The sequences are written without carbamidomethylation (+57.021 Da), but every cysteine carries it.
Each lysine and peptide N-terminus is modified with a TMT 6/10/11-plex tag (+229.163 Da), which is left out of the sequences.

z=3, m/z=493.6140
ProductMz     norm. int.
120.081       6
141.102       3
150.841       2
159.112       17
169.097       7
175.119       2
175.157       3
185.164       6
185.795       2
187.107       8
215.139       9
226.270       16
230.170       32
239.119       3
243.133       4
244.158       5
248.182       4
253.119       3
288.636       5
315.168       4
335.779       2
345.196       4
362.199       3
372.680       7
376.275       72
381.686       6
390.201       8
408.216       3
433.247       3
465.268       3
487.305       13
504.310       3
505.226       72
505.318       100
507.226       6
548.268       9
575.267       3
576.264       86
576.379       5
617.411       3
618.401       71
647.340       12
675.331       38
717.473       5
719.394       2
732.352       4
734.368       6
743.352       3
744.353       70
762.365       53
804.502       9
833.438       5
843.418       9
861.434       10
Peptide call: CDAVSVLEK - 99%
Modifications: only the fixed ones
Molecular formula: C58[13C]8H113N13[15N]2O20S
Precursor error: -1.0 ppm
Explained intensity: 86%
Backbone bonds with an ion: 8 of 8
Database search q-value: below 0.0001
Order taken from the database: none
Labelled peaks: 376.28 = y1, 505.32 = y2, 618.40 = y3, 717.47 = y4, 804.50 = y5, 390.20 = b1, 505.23 = b2, 576.26 = b3, 675.33 = b4, 762.37 = b5, 861.43 = b6, 487.31 = y2-H2O, 244.16 = y2-H2O²⁺, 744.35 = b5-H2O, 843.42 = b6-H2O, 548.27 = a3, 647.34 = a4, 734.37 = a5, 833.44 = a6, 159.11 = int. VS-CO, 169.10 = int. VS-H2O, 187.11 = int. VS, 215.14 = int. LE-CO, 243.13 = int. LE, 230.17 = cleaved tag

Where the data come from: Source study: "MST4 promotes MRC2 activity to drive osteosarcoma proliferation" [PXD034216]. This sample is of Homo sapiens origin. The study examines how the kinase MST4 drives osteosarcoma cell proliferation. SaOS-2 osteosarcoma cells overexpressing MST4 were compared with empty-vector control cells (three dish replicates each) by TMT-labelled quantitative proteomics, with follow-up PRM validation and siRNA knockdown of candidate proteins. Digestion: trypsin. MS2 spectra: HCD, acquired on Orbitrap Fusion.